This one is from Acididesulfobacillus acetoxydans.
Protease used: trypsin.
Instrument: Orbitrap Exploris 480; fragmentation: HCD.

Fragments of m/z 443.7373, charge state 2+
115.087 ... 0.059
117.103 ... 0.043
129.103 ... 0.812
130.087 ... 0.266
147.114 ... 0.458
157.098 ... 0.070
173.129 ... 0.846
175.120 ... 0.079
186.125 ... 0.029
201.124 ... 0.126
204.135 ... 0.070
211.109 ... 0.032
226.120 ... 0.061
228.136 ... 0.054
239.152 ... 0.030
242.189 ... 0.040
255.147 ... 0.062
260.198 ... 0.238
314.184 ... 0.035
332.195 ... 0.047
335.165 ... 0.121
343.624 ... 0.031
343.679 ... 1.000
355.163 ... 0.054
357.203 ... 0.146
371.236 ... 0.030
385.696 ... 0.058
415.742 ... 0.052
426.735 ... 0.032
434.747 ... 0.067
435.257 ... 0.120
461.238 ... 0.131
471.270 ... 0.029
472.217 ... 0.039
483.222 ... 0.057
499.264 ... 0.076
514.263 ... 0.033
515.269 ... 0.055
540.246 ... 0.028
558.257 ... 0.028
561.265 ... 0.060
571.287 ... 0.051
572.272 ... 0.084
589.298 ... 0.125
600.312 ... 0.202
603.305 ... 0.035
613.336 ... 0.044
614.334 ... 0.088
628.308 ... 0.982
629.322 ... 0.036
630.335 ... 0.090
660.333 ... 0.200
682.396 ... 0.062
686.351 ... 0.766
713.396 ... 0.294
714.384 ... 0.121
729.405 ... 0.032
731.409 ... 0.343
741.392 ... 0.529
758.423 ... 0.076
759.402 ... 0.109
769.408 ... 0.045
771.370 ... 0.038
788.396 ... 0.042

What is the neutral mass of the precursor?
In daltons, 885.460, from (m/z − 1.00728) × 2.

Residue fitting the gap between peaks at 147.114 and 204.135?
The residue matching the gap of 57.021 is glycine (G), residue mass 57.021.

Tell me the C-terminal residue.
It is lysine (K).

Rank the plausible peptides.
1. SLPQEQGK - very high

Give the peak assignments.
y1 +K: 147.114
y2 +G: 204.135
y3 +Q: 332.195
y4 +E: 461.238
y5 +Q: 589.298
y6 +P: 686.351
y6++: 343.679
b2 +SL: 201.124
y1-H2O: 129.103
y1-NH3: 130.087
y2-H2O: 186.125
y3-H2O: 314.184
y5-H2O: 571.287
y5-NH3: 572.272
y6-NH3++: 335.165
a2: 173.129
internal PQ: 226.120
internal PQE: 355.163
internal PQEQ: 483.222
internal PQEQG: 540.246
Probably mixed in: GVGREELK (2+), giving b2 157.098, y2 260.198, b5 499.264, b6 628.308, y6 731.409, b7 741.392